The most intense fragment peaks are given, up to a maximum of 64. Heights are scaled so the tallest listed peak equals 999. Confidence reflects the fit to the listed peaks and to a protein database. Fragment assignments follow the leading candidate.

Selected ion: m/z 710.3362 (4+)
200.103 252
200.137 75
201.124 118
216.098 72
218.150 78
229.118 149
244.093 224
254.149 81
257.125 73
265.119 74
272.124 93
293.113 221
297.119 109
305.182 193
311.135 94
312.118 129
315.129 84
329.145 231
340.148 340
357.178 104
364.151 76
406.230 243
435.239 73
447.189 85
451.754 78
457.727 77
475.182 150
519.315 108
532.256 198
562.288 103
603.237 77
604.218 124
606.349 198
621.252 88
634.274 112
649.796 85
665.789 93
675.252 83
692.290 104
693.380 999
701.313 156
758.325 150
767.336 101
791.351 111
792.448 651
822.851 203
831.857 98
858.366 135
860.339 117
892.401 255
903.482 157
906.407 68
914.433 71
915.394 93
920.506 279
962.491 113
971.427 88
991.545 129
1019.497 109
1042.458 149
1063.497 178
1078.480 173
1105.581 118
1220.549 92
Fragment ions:
y2 +AK 218.150
y3 +S 305.182
y4 +T 406.230
y5 +L 519.315
y6 +S 606.349
y7 +S 693.380
y8 +V 792.448
y9 +Q 920.506
y10 +A 991.545
y11 +N 1105.581
b2 +QA 200.103
b3 +E 329.145
b5 +YE 621.252
b6 +A 692.290
b14^2+ 767.336
b15^2+ +E 831.857
y2-NH3 201.124
y9-NH3 903.482
y9-H2O^2+ 451.754
b3-H2O 311.135
b3-NH3 312.118
b4-NH3 475.182
b5-H2O 603.237
b8-H2O 860.339
b12-H2O^2+ 665.789
b13-H2O^2+ 701.313
b14-H2O^2+ 758.325
b15-H2O^2+ 822.851
b16-H2O^2+ 858.366
b17-H2O^2+ 915.394
DQ-CO internal 216.098
DQ internal 244.093
ANA internal 257.125
EY-CO internal 265.119
EAA internal 272.124
EY internal 293.113
DQA internal 315.129
AEY internal 364.151
Candidates, best first:
- QAEYEAADARDQANEANAQVSSLTSAK, probability 99%
PTMs: none
Formula: C115H184N36O48
Calculated monoisotopic mass: 2837.3064 Da
Protein: Myosin-4 (unc-54, P02566)
Location: 1710-1736
Protein's organism: Caenorhabditis elegans
Neutral mass: 2837.316 Da
Order not fixed by the main ion series: Q1-A2, Y4-E5, A7-N14, A26-K27

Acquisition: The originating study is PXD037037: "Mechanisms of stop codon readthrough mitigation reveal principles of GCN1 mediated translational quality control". Organisms in this study: Caenorhabditis elegans and Homo sapiens. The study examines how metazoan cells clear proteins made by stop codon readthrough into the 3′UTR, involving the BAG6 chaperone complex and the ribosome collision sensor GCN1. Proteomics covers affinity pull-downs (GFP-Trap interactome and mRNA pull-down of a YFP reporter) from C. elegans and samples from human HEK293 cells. The digestion used trypsin. Setup: Q Exactive HF, HCD.